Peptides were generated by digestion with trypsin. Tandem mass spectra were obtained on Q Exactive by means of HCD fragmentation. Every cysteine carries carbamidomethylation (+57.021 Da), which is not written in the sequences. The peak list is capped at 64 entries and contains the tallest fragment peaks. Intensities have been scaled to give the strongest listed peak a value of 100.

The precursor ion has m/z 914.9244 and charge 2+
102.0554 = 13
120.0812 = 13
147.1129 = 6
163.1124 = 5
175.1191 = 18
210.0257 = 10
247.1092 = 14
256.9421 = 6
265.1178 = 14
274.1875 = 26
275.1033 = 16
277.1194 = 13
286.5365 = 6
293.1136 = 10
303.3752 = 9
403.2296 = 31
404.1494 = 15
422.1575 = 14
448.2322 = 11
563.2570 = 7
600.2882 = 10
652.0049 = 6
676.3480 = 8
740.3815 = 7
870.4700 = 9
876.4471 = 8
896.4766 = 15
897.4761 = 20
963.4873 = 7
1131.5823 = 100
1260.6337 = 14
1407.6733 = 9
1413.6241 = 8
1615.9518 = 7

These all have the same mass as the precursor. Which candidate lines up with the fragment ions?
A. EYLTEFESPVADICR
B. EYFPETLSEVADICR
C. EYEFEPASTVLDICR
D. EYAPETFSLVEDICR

Best fit: C
Matches (b and y ions) = 4 for A, 4 for B, 11 for C and 4 for D.

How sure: near certain
Annotation:
  102.0554 a1
  120.0812 imm. F
  175.1191 y1
  265.1178 a2
  275.1033 b2-H2O
  277.1194 int(EF)
  293.1136 b2
  404.1494 b3-H2O
  422.1575 b3
  448.2322 y3
  563.2570 y4
  676.3480 y5
  876.4471 y7
  963.4873 y8
  1131.5823 y10
  1260.6337 y11
  1407.6733 y12